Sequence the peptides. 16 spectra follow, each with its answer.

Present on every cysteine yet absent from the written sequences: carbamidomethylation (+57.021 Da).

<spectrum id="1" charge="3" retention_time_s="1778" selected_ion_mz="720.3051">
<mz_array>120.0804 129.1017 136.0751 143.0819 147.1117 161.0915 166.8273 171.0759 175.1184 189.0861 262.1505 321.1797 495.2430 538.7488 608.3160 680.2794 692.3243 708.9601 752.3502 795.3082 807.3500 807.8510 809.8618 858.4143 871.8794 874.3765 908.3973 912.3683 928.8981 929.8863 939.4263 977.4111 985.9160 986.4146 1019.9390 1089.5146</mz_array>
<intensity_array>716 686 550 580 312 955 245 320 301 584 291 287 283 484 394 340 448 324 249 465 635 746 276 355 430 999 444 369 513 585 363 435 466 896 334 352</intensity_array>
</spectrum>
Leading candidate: STNNEDDFFSKDYTSSSSK 99%
Monoisotopic mass: 2157.8975 Da; Taxon: Caenorhabditis elegans; Observed mass: 2157.893 Da
Assigned peaks: 874.3765 = y8, 161.0915 = y3 2+, 986.4146 = y17 2+ M+1, 807.8510 = y14 2+ M+1, 120.0804 = Imm-F, 129.1017 = y1-H2O, 807.3500 = y14 2+, 189.0861 = b2, 136.0751 = Imm-Y, 928.8981 = y16 2+, 985.9160 = y17 2+, 692.3243 = y12 2+, 977.4111 = y17-NH3 2+, 871.8794 = y15 2+, 1089.5146 = y10, 171.0759 = b2-H2O, 147.1117 = y1, 321.1797 = y3, 495.2430 = y5

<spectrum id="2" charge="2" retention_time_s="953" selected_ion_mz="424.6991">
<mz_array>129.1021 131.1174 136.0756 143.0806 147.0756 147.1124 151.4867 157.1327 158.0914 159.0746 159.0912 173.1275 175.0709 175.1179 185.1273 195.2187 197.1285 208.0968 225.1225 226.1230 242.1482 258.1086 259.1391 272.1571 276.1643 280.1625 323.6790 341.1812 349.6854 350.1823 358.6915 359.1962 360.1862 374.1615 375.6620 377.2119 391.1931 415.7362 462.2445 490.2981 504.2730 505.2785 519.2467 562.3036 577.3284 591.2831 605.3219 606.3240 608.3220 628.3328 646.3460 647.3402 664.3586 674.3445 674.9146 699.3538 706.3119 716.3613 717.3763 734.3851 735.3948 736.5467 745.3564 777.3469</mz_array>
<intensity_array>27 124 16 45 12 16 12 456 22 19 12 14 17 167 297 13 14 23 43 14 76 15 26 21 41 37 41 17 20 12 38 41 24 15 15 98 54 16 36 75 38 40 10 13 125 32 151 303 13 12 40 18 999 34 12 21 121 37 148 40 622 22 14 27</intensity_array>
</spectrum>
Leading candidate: AADEWTR 90%
Monoisotopic mass: 847.3824 Da; Taxon: Caenorhabditis elegans; Observed mass: 847.384 Da
Assigned peaks: 175.1179 = y1, 706.3119 = y5, 143.0806 = b2, 276.1643 = y2, 462.2445 = y3, 591.2831 = y4, 777.3469 = y6, 259.1391 = y2-NH3, 158.0914 = y1-NH3, 258.1086 = b3, 159.0912 = Imm-W

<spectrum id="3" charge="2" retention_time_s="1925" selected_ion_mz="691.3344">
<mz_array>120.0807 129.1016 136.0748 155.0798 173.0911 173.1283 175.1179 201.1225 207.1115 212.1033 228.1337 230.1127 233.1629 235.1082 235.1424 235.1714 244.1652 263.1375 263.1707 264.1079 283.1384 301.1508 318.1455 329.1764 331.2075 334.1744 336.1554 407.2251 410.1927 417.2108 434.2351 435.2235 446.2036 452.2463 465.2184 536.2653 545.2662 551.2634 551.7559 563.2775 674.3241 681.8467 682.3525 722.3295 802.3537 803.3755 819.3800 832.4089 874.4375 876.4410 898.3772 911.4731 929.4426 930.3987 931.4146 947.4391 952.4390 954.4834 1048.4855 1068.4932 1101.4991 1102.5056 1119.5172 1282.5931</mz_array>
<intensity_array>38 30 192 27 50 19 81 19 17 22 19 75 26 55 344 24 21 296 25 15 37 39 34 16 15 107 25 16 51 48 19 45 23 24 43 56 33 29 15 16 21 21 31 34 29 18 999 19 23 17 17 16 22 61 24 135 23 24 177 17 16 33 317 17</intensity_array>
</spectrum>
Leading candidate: VYATQPGEMMVR 99%
Monoisotopic mass: 1380.6530 Da; Taxon: Caenorhabditis elegans; Observed mass: 1380.654 Da
Assigned peaks: 819.3800 = y7, 235.1424 = a2, 1119.5172 = y10, 263.1375 = b2, 136.0748 = Imm-Y, 1048.4855 = y9, 947.4391 = y8, 334.1744 = b3, 175.1179 = y1, 230.1127 = internal TQ, 536.2653 = y4, 235.1082 = internal YA, 410.1927 = y7 2+, 173.0911 = internal AT, 417.2108 = b4-H2O, 435.2235 = b4, 465.2184 = y8-H2O 2+, 301.1508 = internal ATQ, 283.1384 = internal QPG, 318.1455 = internal YAT-H2O, 722.3295 = y6, 545.2662 = b5-H2O, 1102.5056 = y10-NH3, 802.3537 = y7-NH3, 551.2634 = y10-H2O 2+, 155.0798 = internal PG, 336.1554 = internal YAT, 212.1033 = internal TQ-H2O, 207.1115 = internal YA-CO, 1282.5931 = y11, 563.2775 = b5, 407.2251 = a4, 551.7559 = y10-NH3 2+

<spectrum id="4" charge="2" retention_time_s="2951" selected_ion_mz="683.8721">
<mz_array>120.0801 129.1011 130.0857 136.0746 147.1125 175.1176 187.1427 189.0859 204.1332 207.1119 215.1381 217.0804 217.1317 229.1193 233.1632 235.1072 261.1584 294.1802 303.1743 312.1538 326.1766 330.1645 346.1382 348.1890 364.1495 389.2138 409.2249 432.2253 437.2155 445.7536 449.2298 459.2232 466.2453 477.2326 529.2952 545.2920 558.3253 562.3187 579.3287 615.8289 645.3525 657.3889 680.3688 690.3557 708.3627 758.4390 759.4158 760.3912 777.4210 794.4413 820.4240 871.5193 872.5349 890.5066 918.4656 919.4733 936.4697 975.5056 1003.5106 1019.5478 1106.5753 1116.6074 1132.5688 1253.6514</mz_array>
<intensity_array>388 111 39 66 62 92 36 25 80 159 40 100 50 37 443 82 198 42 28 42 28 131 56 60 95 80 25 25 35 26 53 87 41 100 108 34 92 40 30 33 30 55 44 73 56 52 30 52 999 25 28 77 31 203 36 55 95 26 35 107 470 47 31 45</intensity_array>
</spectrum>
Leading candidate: LFSELPTLYQR 99%
Monoisotopic mass: 1365.7293 Da; Taxon: Caenorhabditis elegans; Observed mass: 1365.730 Da
Assigned peaks: 777.4210 = y6, 1106.5753 = y9, 233.1632 = a2, 120.0801 = Imm-F, 890.5066 = y7, 261.1584 = b2, 207.1119 = internal FS-CO, 330.1645 = internal SEL, 1019.5478 = y8, 217.0804 = internal SE, 477.2326 = b4, 364.1495 = internal FSE, 175.1176 = y1, 459.2232 = b4-H2O, 235.1072 = internal FS, 389.2138 = y6 2+, 136.0746 = Imm-Y, 348.1890 = b3, 346.1382 = internal FSE-H2O, 760.3912 = y6-NH3, 1253.6514 = y10, 680.3688 = y5, 312.1538 = internal SEL-H2O, 466.2453 = y3, 215.1381 = internal TL, 187.1427 = internal TL-CO, 759.4158 = y6-H2O, 579.3287 = y4, 303.1743 = y2, 445.7536 = y7 2+, 189.0859 = internal SE-CO

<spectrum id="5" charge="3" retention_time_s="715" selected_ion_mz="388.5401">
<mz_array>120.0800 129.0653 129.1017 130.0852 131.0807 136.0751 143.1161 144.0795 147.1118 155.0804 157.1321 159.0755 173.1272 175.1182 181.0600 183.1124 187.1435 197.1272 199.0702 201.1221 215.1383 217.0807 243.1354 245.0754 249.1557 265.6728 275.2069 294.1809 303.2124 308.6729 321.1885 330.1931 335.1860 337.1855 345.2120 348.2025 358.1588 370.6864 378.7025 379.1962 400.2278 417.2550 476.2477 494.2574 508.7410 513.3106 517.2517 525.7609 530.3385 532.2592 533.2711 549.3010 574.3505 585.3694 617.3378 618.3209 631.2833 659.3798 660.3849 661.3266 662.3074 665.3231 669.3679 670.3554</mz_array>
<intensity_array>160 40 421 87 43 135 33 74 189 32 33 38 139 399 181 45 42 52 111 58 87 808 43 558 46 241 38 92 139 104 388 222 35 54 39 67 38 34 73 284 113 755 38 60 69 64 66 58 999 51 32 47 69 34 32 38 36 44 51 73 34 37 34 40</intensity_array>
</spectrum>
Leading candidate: LKEQGNEAFK 90%
Monoisotopic mass: 1162.5982 Da; Taxon: Caenorhabditis elegans; Observed mass: 1162.598 Da
Assigned peaks: 129.1017 = y1-H2O, 147.1118 = y1, 120.0800 = Imm-F, 294.1809 = y2, 130.0852 = y1-NH3, 517.2517 = y9-NH3 2+, 494.2574 = y4, 525.7609 = y9 2+, 183.1124 = y3 2+, 670.3554 = b6, 476.2477 = y4-H2O, 665.3231 = y6

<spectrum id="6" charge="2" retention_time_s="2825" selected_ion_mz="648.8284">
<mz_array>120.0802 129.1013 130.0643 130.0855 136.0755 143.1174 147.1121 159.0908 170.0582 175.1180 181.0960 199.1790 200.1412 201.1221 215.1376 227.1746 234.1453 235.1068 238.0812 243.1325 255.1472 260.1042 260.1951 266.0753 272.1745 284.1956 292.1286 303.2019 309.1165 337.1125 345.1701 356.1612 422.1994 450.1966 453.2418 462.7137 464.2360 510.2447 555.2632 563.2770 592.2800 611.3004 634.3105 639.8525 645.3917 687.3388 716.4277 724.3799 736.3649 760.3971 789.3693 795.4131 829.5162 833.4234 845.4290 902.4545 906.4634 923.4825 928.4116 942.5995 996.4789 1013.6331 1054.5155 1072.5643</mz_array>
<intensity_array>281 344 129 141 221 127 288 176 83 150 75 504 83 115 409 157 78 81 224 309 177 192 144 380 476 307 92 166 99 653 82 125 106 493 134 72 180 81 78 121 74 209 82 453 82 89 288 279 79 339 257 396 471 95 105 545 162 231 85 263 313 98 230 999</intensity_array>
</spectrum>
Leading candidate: ELMQALFTESK 99%
Monoisotopic mass: 1295.6431 Da; Taxon: Caenorhabditis elegans; Observed mass: 1295.642 Da
Assigned peaks: 215.1376 = a2, 795.4131 = y7, 129.1013 = y1-H2O, 243.1325 = b2, 147.1121 = y1, 120.0802 = Imm-F, 724.3799 = y6, 923.4825 = y8, 1054.5155 = y9, 611.3004 = y5, 464.2360 = y4, 906.4634 = y8-NH3, 130.0855 = y1-NH3, 453.2418 = y8-H2O 2+, 356.1612 = b3-H2O, 833.4234 = b7, 345.1701 = y3-H2O, 555.2632 = b5-H2O, 234.1453 = y2

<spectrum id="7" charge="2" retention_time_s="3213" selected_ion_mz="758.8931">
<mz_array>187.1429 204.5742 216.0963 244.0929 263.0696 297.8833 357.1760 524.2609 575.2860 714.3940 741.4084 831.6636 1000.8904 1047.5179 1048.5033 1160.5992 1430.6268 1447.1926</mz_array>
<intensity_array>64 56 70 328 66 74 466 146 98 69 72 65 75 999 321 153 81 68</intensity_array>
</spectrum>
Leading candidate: NELLPFLDQNASR 90%
Monoisotopic mass: 1515.7682 Da; Taxon: Caenorhabditis elegans; Observed mass: 1515.772 Da
Assigned peaks: 1047.5179 = y9, 357.1760 = b3, 244.0929 = b2, 1160.5992 = y10, 524.2609 = y9 2+, 575.2860 = y5, 216.0963 = a2

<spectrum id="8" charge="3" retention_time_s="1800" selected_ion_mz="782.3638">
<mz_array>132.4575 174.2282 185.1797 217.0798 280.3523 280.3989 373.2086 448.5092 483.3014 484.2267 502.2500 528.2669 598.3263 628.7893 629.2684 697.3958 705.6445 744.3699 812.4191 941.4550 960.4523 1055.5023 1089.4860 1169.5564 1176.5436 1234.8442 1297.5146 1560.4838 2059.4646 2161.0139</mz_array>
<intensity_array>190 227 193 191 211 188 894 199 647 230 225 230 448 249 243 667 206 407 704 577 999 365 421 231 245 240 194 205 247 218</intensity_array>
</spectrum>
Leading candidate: RNIVDVDEGGNSESELEEPEK 99%
Monoisotopic mass: 2344.0666 Da; Taxon: Caenorhabditis elegans; Observed mass: 2344.070 Da
Assigned peaks: 960.4523 = y8, 373.2086 = y3, 812.4191 = b7, 697.3958 = b6, 483.3014 = b4, 941.4550 = b8, 598.3263 = b5, 1089.4860 = y9, 744.3699 = y6, 1055.5023 = b10, 628.7893 = b12 2+, 1176.5436 = y10, 1169.5564 = b11, 528.2669 = b10 2+, 502.2500 = y4, 217.0798 = internal SE

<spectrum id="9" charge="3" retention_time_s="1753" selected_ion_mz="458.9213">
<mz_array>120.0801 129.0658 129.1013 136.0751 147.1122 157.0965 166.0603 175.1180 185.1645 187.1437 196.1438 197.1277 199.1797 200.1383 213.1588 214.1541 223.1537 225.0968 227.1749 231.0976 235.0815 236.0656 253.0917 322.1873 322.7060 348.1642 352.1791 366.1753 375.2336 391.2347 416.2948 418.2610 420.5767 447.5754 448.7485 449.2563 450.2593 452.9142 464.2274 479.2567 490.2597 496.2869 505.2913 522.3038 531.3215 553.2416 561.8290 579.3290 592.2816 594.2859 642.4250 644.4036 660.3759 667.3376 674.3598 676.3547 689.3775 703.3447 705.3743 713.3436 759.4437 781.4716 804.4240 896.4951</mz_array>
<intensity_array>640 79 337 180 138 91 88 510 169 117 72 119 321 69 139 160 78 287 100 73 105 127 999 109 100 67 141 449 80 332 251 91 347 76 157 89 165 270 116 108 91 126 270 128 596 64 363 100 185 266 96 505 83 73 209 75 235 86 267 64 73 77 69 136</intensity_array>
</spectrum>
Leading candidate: DHILDHLDIKR 99%
Monoisotopic mass: 1373.7415 Da; Taxon: Caenorhabditis elegans; Observed mass: 1373.742 Da
Assigned peaks: 253.0917 = b2, 531.3215 = y4, 175.1180 = y1, 644.4036 = y5, 366.1753 = b3, 561.8290 = y9 2+, 420.5767 = y10 3+, 391.2347 = y6 2+, 199.1797 = internal IL-CO, 225.0968 = a2, 452.9142 = precursor-H2O 3+, 505.2913 = y8 2+, 594.2859 = b5, 416.2948 = y3, 448.7485 = y7 2+, 896.4951 = y7, 496.2869 = y8-H2O 2+, 479.2567 = b4, 235.0815 = b2-H2O, 322.7060 = y5 2+, 227.1749 = internal IL, 781.4716 = y6, 200.1383 = y3-NH3 2+, 348.1642 = b3-H2O

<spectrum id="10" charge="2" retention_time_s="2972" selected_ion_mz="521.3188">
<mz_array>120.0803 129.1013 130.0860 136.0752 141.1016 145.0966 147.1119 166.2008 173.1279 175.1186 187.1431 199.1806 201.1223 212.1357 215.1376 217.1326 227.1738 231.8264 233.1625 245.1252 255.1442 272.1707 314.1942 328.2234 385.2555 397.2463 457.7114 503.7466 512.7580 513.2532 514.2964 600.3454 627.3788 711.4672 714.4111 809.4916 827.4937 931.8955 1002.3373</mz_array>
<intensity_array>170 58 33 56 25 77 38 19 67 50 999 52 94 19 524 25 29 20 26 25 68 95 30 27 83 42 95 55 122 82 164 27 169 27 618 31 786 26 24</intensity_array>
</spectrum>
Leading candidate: TLLSLEIPR 99%
Monoisotopic mass: 1040.6230 Da; Taxon: Caenorhabditis elegans; Observed mass: 1040.623 Da
Assigned peaks: 187.1431 = a2, 827.4937 = y7, 714.4111 = y6, 215.1376 = b2, 627.3788 = y5, 514.2964 = y4, 272.1707 = y2, 201.1223 = internal LS, 385.2555 = y3, 255.1442 = y2-NH3, 173.1279 = internal LS-CO, 199.1806 = internal LL-CO, 175.1186 = y1, 397.2463 = b4-H2O, 809.4916 = y7-H2O, 314.1942 = y5 2+, 227.1738 = internal LL, 328.2234 = b3

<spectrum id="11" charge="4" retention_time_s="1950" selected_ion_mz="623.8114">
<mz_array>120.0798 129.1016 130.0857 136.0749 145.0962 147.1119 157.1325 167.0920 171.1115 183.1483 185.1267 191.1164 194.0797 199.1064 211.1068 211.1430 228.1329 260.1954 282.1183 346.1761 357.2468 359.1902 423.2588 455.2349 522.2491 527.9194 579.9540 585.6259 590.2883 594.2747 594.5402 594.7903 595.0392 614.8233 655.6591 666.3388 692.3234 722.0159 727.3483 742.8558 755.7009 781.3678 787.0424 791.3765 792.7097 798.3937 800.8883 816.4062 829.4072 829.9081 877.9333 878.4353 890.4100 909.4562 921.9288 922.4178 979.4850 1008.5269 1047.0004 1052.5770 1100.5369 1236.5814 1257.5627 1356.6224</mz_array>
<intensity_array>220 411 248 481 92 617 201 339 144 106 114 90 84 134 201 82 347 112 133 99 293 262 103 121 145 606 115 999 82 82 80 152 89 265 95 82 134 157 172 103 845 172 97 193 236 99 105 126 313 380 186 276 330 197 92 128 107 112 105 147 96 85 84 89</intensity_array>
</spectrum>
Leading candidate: VQTAEEIRDEGNAAVKDQDYIK 99%
Monoisotopic mass: 2491.2191 Da; Taxon: Caenorhabditis elegans; Observed mass: 2491.216 Da
Assigned peaks: 755.7009 = y20 3+, 147.1119 = y1, 136.0749 = Imm-Y, 129.1016 = y1-H2O, 228.1329 = b2, 130.0857 = y1-NH3, 211.1068 = b2-NH3, 909.4562 = y7, 781.3678 = y6, 722.0159 = y19 3+, 455.2349 = y7 2+, 1008.5269 = y8, 260.1954 = y2, 1047.0004 = y18 2+, 742.8558 = b14 2+, 423.2588 = y3, 798.3937 = y21 3+, 666.3388 = y5

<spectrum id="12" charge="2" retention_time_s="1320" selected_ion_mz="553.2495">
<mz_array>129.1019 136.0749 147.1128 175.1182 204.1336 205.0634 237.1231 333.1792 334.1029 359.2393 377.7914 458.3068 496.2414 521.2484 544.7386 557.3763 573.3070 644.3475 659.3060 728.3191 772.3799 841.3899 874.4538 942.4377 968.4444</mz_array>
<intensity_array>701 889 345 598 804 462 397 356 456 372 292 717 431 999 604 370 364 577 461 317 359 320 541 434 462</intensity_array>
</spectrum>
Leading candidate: M[+15.9949]GELYYEGK 99%
Monoisotopic mass: 1104.4798 Da; Taxon: Caenorhabditis elegans; Observed mass: 1104.484 Da
Assigned peaks: 521.2484 = precursor-CH4SO 2+, 136.0749 = Imm-Y, 204.1336 = y2, 129.1019 = y1-H2O, 544.7386 = precursor-NH3 2+, 205.0634 = b2, 659.3060 = y5, 334.1029 = b3, 496.2414 = y4, 772.3799 = y6, 333.1792 = y3, 147.1128 = y1

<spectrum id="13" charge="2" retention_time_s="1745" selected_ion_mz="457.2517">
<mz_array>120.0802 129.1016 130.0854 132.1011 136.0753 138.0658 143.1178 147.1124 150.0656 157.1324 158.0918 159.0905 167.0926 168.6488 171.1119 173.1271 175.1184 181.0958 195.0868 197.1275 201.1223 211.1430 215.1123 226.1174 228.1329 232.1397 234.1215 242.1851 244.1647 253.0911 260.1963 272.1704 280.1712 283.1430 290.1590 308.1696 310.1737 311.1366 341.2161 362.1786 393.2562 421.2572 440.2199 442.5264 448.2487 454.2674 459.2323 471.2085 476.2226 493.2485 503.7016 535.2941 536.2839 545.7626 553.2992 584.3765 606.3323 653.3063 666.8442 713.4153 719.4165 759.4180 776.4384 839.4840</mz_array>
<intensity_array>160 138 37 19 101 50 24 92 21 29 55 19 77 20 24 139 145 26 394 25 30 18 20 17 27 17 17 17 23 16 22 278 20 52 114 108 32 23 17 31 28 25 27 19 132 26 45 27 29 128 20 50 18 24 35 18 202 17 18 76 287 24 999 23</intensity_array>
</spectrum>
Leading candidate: HGLINFGR 99%
Monoisotopic mass: 912.4930 Da; Taxon: Caenorhabditis elegans; Observed mass: 912.489 Da
Assigned peaks: 776.4384 = y7, 195.0868 = b2, 719.4165 = y6, 606.3323 = y5, 120.0802 = Imm-F, 175.1184 = y1, 448.2487 = precursor-H2O 2+, 493.2485 = y4, 290.1590 = b3-H2O, 308.1696 = b3, 167.0926 = a2, 158.0918 = y1-NH3, 535.2941 = b5, 362.1786 = y3-NH3, 476.2226 = y4-NH3, 393.2562 = a4, 228.1329 = internal IN, 421.2572 = b4, 759.4180 = y7-NH3, 171.1119 = internal GL, 143.1178 = internal GL-CO, 215.1123 = y2-NH3, 341.2161 = internal LIN, 232.1397 = y2

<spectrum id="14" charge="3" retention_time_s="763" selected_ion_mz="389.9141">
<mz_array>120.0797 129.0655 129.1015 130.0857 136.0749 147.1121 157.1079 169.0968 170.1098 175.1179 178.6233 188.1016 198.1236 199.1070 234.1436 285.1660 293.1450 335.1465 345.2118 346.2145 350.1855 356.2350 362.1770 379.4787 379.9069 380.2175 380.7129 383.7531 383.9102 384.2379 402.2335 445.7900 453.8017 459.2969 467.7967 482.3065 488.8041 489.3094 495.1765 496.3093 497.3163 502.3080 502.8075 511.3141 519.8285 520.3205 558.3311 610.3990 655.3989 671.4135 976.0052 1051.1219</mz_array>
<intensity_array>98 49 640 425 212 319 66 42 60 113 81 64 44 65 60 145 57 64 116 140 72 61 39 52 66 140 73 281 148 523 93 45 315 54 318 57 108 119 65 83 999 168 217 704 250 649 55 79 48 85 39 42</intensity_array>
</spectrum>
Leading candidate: RQVLIRPASK 99%
Monoisotopic mass: 1166.7248 Da; Observed mass: 1166.720 Da
Assigned peaks: 497.3163 = b4, 511.3141 = b9 2+, 129.1015 = y1-H2O, 384.2379 = b3, 130.0857 = y1-NH3, 147.1121 = y1, 467.7967 = b8 2+, 383.7531 = b6 2+, 502.8075 = b9-NH3 2+, 502.3080 = b9-H2O 2+, 383.9102 = precursor-H2O 3+, 285.1660 = b2, 402.2335 = y4, 671.4135 = y6, 610.3990 = b5, 356.2350 = a3, 234.1436 = y2, 558.3311 = y5, 169.0968 = internal PA

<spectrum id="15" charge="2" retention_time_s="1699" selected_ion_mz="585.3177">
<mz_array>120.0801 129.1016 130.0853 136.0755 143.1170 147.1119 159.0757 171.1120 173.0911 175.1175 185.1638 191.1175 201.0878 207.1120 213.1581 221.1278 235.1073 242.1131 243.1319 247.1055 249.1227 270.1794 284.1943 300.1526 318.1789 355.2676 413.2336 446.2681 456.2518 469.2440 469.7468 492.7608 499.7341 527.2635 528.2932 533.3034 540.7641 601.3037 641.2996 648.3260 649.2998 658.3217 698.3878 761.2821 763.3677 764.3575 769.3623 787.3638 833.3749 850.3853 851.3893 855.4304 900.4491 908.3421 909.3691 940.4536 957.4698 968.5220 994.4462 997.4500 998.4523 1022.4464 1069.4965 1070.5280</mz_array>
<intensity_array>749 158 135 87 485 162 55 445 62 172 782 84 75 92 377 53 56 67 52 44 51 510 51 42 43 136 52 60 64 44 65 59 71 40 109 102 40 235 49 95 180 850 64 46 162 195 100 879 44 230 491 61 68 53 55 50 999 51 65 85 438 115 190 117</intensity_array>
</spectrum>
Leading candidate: VLGIEGPTNNR 99%
Monoisotopic mass: 1168.6200 Da; Taxon: Caenorhabditis elegans; Observed mass: 1168.621 Da
Assigned peaks: 957.4698 = y9, 787.3638 = y7, 658.3217 = y6, 185.1638 = a2, 270.1794 = b3, 143.1170 = internal LG-CO, 171.1120 = internal LG, 213.1581 = b2, 601.3037 = y5, 175.1175 = y1, 900.4491 = y8, 413.2336 = internal LGIE, 243.1319 = internal IE, 284.1943 = internal LGI, 641.2996 = y6-NH3, 300.1526 = internal GIE, 527.2635 = y10-NH3 2+

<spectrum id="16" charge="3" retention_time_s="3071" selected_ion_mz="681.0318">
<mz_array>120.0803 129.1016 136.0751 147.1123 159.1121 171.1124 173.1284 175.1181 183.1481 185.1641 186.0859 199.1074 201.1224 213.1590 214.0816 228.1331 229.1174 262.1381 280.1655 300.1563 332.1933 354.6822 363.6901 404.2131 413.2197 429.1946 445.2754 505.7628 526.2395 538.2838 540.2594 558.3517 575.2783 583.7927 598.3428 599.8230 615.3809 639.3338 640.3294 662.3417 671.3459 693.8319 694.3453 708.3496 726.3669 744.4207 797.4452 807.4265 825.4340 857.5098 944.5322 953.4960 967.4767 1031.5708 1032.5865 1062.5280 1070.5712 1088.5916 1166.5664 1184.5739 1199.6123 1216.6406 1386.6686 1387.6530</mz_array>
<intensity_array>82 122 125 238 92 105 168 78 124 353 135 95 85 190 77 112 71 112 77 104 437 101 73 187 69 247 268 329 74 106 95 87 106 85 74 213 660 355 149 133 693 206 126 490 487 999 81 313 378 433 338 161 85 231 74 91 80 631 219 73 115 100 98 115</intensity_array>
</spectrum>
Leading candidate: TPTEPISVQGSSIEGLLGQK 85% or PTTEPISVQGSSIEGLLGQK 10%
The order of two neighbouring residues is in doubt.
Monoisotopic mass: 2040.0739 Da; Taxon: Caenorhabditis elegans; Observed mass: 2040.074 Da
Assigned peaks (first sequence): 744.4207 = y7, 615.3809 = y6, 1088.5916 = y11, 708.3496 = b7-H2O, 726.3669 = b7, 332.1933 = y3, 857.5098 = y8, 825.4340 = b8, 639.3338 = b6, 944.5322 = y9, 807.4265 = b8-H2O, 445.2754 = y4, 429.1946 = b4, 147.1123 = y1, 1031.5708 = y10, 1166.5664 = b12-H2O, 599.8230 = y12-H2O 2+, 173.1284 = internal IS-CO, 953.4960 = b9, 186.0859 = internal QG, 129.1016 = y1-H2O, 1199.6123 = y12-NH3, 228.1331 = internal VQ, 538.2838 = internal PTEPI, 171.1124 = a2, 300.1563 = b3, 1216.6406 = y12, 199.1074 = b2, 558.3517 = y5, 201.1224 = internal IS, 1070.5712 = y11-H2O, 1184.5739 = b12

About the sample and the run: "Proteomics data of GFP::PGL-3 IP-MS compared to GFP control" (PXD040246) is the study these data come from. Species sampled: Caenorhabditis elegans. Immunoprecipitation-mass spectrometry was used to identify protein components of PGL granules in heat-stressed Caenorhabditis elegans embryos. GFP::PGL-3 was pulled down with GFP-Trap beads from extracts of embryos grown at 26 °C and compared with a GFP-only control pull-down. Sample details: material: embryos; treatment: heat stress (26 °C); extract: GFP-Trap immunoprecipitation. Digestion of the proteins employed trypsin. Peptides were fragmented with HCD and the spectra were recorded on Orbitrap Exploris 480.